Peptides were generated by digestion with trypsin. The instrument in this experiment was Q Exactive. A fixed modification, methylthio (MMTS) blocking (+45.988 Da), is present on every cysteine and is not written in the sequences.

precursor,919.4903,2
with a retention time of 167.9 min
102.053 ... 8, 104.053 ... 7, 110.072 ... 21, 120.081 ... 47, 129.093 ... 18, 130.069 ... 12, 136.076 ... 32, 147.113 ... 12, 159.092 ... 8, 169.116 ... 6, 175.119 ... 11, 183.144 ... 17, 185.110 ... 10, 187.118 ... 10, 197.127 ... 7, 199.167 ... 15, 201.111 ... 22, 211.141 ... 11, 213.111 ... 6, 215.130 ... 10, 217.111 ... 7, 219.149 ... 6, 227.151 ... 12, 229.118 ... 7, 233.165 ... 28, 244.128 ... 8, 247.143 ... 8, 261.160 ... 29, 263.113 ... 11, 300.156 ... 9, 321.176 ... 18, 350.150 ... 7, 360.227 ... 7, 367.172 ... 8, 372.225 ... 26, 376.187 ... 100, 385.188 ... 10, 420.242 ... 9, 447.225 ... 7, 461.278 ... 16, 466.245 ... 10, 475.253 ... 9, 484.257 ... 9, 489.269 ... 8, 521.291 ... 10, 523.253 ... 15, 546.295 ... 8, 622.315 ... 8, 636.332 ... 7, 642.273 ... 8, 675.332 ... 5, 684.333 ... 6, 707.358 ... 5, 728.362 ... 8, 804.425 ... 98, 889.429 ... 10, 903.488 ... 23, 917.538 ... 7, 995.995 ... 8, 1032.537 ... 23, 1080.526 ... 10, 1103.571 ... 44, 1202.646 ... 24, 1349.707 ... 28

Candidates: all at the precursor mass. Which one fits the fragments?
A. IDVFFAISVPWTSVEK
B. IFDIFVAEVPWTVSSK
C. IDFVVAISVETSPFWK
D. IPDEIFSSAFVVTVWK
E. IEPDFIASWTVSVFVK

Best fit: B

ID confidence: 0.99
Marked peaks: 147.113 [y1]; 321.176 [y3]; 420.242 [y4]; 521.291 [y5]; 707.358 [y6]; 804.425 [y7]; 903.488 [y8]; 1032.537 [y9]; 1103.571 [y10]; 1202.646 [y11]; 1349.707 [y12]; 261.160 [b2]; 376.187 [b3]; 489.269 [b4]; 636.332 [b5]; 233.165 [a2]; 461.278 [a4]; 197.127 [VP internal]; 219.149 [FV-CO internal]; 229.118 [DI internal]; 247.143 [FV internal]; 300.156 [VAE internal]; 360.227 [IFV internal]; 385.188 [PWT internal]; 447.225 [FVAE internal]; 475.253 [DIFV internal]; 484.257 [VPWT internal]; 523.253 [FDIF internal]; 102.053 [imm E]; 120.081 [imm F]; 159.092 [imm W]